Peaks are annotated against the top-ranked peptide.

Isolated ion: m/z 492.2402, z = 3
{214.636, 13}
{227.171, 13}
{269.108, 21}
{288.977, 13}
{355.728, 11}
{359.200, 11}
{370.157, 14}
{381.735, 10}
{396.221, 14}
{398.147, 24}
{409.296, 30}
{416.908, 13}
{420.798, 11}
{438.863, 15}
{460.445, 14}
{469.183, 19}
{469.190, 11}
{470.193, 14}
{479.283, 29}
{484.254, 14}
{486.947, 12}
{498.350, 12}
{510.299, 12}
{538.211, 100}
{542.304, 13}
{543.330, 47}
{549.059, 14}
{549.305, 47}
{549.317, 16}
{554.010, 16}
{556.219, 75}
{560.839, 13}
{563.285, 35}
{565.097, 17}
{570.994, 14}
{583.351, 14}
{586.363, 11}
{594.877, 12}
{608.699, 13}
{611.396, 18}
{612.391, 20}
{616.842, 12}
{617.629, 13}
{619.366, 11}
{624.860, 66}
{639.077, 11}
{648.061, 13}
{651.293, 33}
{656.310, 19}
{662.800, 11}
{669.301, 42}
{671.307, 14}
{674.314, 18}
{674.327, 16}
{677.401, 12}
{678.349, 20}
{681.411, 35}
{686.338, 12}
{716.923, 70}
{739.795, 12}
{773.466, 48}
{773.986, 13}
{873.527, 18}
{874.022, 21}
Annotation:
- 549.305: y(5)
- 678.349: y(6)
- 269.108: b(2)
- 398.147: b(3)
- 469.183: b(4)
- 556.219: b(5)
- 669.301: b(6)
- 538.211: b(5)-H2O
- 651.293: b(6)-H2O
- 671.307: b(12)-H2O 2+
- 370.157: a(3)
Proposed peptides:
* HMEASLQEFKASP, almost certain
Molecular formula: C64H99N17O21S; Precursor error: +4.4 ppm; Backbone bonds with an ion: 7 of 12; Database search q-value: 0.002; Protein match: Insulin-like growth factor-binding protein 5 (Igfbp5, Q07079); Location: 194-206; Order not fixed by the main ion series: H1-M2, F9-P13

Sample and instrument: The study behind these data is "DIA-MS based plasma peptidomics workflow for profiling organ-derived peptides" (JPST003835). Taxonomy: Mus musculus. Sample details: material: hippocampus; extract: endogenous peptide extract. A protease was not used on the sample before the peptides were measured. Measurements were performed with timsTOF HT as the instrument.